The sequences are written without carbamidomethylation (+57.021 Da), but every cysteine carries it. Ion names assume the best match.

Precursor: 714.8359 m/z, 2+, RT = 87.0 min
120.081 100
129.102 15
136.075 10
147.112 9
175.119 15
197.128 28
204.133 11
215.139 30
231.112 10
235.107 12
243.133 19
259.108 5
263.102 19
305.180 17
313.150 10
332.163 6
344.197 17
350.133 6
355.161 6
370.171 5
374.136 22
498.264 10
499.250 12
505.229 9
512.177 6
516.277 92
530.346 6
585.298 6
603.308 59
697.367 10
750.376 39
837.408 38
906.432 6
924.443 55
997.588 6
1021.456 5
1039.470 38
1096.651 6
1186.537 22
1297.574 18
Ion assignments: 147.112 is y1 | 204.133 is y2 | 305.180 is y3 | 516.277 is y5 | 603.308 is y6 | 750.376 is y7 | 837.408 is y8 | 924.443 is y9 | 1039.470 is y10 | 1186.537 is y11 | 243.133 is b2 | 505.229 is b4 | 129.102 is y1-H2O | 498.264 is y5-H2O | 499.250 is y5-NH3 | 585.298 is y6-H2O | 906.432 is y9-H2O | 1021.456 is y10-H2O | 215.139 is a2 | 235.107 is internal SF | 263.102 is internal FD | 313.150 is internal PNT | 350.133 is internal FDS | 370.171 is internal PNTG | 120.081 is imm F
Leading candidate: [Formyl]-LTFDSSFSPNTGK - 80%; LT[Formyl]FDSSFSPNTGK - 10%
Same sequence; the site is what is uncertain.
From protein: Non-selective voltage-gated ion channel VDAC1 (Vdac1, Q60932) | Taxon: Mus musculus | Observed mass: 1427.657 Da

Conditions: The sample comes from Mus musculus. The sample: genotype: wild type; material: heart; extract: integral membrane fraction (carbonate-extracted); time: adult. Proteolytic enzyme: trypsin.